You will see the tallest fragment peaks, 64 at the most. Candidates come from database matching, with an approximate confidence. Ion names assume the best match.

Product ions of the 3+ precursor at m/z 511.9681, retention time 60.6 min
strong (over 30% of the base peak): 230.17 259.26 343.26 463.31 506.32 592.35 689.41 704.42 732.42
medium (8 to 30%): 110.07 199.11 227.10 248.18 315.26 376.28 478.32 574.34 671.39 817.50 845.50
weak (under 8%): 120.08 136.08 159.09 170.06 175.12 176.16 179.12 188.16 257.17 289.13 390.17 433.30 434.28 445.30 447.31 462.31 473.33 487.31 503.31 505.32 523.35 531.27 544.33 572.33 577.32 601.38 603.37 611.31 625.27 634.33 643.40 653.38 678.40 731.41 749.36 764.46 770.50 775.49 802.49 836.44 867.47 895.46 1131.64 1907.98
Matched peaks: 376.28 (y1), 463.31 (y2), 592.35 (y3), 689.41 (y4), 802.49 (y5), 343.26 (b1), 506.32 (b2), 603.37 (b3), 732.42 (b4), 845.50 (b5), 445.30 (y2-18), 574.34 (y3-18), 671.39 (y4-18), 315.26 (a1), 478.32 (a2), 704.42 (a4), 817.50 (a5), 199.11 (internal PE-28), 227.10 (internal PE), 390.17 (internal YPE), 136.08 (immonium Y), 230.17 (tag ion)
ID: [TMT6plex]-LYPELPESK[TMT6plex] (99%)
Chemical formula: C66[13C]8H118N12[15N]2O20
Precursor mass error: -2.0 ppm
Explained intensity: 76%
Source protein: Coproheme decarboxylase (chdC, P39645)
Protein positions: 137-145
Residues whose order the peaks leave open: none

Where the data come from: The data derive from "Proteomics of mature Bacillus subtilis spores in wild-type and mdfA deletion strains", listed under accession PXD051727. Sample organism: Bacillus subtilis PY79. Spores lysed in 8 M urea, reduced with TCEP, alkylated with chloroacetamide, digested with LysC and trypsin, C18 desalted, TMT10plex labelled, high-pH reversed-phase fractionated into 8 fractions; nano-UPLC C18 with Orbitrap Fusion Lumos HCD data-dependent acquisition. Sample details: strain: PY79; material: mature spores; extract: high pH reversed-phase peptide fraction; fraction: 4. The proteins had been digested by trypsin.